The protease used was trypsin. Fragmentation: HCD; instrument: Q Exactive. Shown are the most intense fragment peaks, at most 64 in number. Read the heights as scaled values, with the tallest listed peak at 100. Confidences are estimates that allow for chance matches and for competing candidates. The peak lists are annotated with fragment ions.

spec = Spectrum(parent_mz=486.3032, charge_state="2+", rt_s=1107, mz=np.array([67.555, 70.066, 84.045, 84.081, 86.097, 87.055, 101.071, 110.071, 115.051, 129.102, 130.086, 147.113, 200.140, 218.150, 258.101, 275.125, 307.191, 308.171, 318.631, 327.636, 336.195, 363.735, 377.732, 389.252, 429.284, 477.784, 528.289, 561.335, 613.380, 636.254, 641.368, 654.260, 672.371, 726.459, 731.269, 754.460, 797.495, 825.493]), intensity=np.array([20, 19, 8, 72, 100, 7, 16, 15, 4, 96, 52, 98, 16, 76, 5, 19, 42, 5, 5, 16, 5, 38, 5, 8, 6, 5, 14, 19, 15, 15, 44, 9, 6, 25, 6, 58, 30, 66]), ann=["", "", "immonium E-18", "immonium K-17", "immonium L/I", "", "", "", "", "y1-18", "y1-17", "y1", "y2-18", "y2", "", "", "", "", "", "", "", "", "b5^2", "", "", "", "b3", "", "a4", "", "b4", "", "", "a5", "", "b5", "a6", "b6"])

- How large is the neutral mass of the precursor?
  970.592 Da, i.e. (m/z − 1.00728) × 2.

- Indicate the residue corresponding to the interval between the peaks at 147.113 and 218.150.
  The two peaks differ by 71.037; this matches alanine (A), residue mass 71.037.

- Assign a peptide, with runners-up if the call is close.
  1. RK[GG]EILAK | good

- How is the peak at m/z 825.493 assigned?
  The ion observed at m/z 825.493 is b6. It represents the first 6 residues (RKEILA), charge 1+.

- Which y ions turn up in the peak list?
  y1 and y2.

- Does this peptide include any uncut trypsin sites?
  1, namely after R1.